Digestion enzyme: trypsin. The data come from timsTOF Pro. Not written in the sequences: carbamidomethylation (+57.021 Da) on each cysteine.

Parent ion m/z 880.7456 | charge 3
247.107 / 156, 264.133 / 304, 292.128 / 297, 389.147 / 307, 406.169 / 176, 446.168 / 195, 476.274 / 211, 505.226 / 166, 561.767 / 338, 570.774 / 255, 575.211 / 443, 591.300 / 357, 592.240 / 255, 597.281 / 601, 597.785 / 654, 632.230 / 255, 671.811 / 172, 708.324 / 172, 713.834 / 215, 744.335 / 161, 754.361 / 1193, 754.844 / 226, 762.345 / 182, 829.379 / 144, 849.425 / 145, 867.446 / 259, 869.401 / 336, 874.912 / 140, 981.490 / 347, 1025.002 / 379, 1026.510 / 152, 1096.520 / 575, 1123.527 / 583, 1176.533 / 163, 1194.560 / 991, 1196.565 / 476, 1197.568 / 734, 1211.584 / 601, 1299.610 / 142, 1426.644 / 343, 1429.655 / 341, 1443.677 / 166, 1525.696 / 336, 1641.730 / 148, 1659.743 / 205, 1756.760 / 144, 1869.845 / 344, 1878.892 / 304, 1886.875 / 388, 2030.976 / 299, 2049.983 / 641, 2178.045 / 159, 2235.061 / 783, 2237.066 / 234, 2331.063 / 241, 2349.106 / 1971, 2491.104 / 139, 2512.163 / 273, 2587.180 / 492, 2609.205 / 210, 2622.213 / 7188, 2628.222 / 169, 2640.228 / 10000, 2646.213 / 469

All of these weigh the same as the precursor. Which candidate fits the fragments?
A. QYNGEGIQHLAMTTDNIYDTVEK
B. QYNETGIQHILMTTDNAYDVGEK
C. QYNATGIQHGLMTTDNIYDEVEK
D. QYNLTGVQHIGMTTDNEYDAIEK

A. Matched b and y ions per candidate: 24 for A, 5 for B, 5 for C and 6 for D.

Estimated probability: 0.99
Labelled peaks:
a2	264.133
b2	292.128
b3-17	389.147
b3	406.169
b4-17	446.168
y4	476.274
b9-18(2+)	505.226
b10-18(2+)	561.767
b10(2+)	570.774
b5-17	575.211
y5	591.300
b5	592.240
b11-18(2+)	597.281
b11-17(2+)	597.785
b6-17	632.230
b12(2+)	671.811
b13-17(2+)	713.834
b7-18	744.335
y6	754.361
b7	762.345
y7-18	849.425
y7	867.446
y8	981.490
y18(2+)	1025.002
y9	1096.520
b10-17	1123.527
b11-17	1194.560
y10	1197.568
b11	1211.584
b13-17	1426.644
y12	1429.655
b13	1443.677
b15-18	1641.730
b15	1659.743
b16-17	1756.760
b17-17	1869.845
y16	1878.892
b17	1886.875
y18-18	2030.976
y19	2178.045
y20	2235.061
y21-18	2331.063
y21	2349.106
y22	2512.163
parent	2640.228